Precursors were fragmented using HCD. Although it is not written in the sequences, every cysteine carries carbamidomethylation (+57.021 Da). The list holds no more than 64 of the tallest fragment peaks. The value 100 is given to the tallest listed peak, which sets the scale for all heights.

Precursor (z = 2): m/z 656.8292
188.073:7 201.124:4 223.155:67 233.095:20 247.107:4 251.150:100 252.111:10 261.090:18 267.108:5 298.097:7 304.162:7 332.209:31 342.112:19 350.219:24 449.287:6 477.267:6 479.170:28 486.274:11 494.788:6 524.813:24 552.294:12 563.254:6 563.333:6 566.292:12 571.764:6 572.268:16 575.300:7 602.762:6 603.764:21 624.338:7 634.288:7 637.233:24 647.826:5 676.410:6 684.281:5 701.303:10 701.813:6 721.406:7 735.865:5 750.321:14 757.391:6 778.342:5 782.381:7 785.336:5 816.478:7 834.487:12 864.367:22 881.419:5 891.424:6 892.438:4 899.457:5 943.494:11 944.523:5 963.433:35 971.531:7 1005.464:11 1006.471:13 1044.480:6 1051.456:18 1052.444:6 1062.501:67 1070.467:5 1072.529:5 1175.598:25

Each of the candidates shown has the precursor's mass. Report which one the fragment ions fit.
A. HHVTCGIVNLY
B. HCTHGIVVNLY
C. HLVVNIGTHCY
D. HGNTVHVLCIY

HLVVNIGTHCY, listed as C. The matched b and y ions number 2 for A, 3 for B, 17 for C and 2 for D.

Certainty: confident
Matched peaks: 223.155 -> a2; 251.150 -> b2; 298.097 -> int(HC); 332.209 -> b3-H2O; 342.112 -> y2; 350.219 -> b3; 449.287 -> b4; 477.267 -> b9-H2O++; 479.170 -> y3; 486.274 -> b9++; 563.333 -> b5; 566.292 -> b10++; 637.233 -> y5; 647.826 -> precursor-H2O++; 676.410 -> b6; 750.321 -> y6; 816.478 -> b8-H2O; 834.487 -> b8; 864.367 -> y7; 963.433 -> y8; 971.531 -> b9; 1044.480 -> y9-H2O; 1062.501 -> y9; 1175.598 -> y10